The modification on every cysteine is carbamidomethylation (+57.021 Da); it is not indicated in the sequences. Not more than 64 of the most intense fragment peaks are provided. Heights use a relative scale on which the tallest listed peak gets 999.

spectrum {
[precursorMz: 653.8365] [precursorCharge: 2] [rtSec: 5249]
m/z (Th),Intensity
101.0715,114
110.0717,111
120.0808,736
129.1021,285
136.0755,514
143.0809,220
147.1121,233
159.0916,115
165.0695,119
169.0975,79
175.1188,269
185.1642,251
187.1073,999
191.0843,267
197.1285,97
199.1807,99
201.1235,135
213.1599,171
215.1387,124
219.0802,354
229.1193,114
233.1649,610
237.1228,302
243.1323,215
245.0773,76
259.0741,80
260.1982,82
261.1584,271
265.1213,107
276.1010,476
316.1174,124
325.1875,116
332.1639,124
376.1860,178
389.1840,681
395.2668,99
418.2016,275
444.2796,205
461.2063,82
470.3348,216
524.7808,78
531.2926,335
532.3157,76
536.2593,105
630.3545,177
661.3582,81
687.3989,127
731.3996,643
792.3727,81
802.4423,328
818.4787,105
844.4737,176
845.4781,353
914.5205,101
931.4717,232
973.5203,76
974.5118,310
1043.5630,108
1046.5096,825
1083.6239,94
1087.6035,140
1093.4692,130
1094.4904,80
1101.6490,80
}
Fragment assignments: 175.1188 -> y(1), 418.2016 -> y(4), 531.2926 -> y(5), 630.3545 -> y(6), 731.3996 -> y(7), 802.4423 -> y(8), 931.4717 -> y(9), 1046.5096 -> y(10), 261.1584 -> b(2), 376.1860 -> b(3), 233.1649 -> a(2), 120.0808 -> immonium F
Rank 1: FLDEATVIGADR - near certain, 99%
Molecular formula: C57H91N15O20
Precursor error: +1.5 ppm
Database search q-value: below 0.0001
Neutral mass: 1305.658 Da
Stretches of unproven order: F1-L2, G9-D11

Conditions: Enzyme: trypsin. Fragmentation used: HCD.